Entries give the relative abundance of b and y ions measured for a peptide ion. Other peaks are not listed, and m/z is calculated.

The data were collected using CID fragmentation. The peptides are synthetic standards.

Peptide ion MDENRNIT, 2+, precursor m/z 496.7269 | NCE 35
[
(233.1496, 0.027) [y2]
(247.0747, 0.093) [b2]
(373.6932, 0.013) [y6++]
(376.1173, 0.040) [b3]
(380.6558, 0.080) [b6++]
(431.2067, 0.013) [y7++]
(437.1978, 1.000) [b7++]
(490.1602, 0.013) [b4]
(503.2936, 0.013) [y4]
(617.3365, 0.067) [y5]
(646.2614, 0.053) [b5]
(746.3792, 0.120) [y6]
(760.3043, 0.147) [b6]
(861.4061, 0.067) [y7]
(873.3883, 0.253) [b7]
]

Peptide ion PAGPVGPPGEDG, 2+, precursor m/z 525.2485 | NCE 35
[
(169.0972, 0.010) [b2]
(191.0663, 0.060) [y2]
(226.1186, 0.050) [b3]
(320.1089, 0.010) [y3]
(323.1714, 0.030) [b4]
(377.1303, 0.010) [y4]
(422.2398, 1.000) [b5]
(474.1831, 0.080) [y5]
(479.2613, 0.320) [b6]
(571.2358, 0.270) [y6]
(576.3140, 0.060) [b7]
(628.2573, 0.980) [y7]
(673.3668, 0.020) [b8]
(730.3882, 0.020) [b9]
(824.3785, 0.060) [y9]
(859.4308, 0.210) [b10]
]

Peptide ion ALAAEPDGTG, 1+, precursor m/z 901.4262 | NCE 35
[
(327.2027, 0.010) [b4]
(446.1881, 1.000) [y5]
(456.2453, 0.090) [b5]
(553.2980, 0.020) [b6]
(575.2308, 0.080) [y6]
(646.2679, 0.100) [y7]
(668.3250, 0.050) [b7]
(717.3050, 0.110) [y8]
(725.3464, 0.100) [b8]
(826.3941, 0.750) [b9]
(830.3890, 0.010) [y9]
]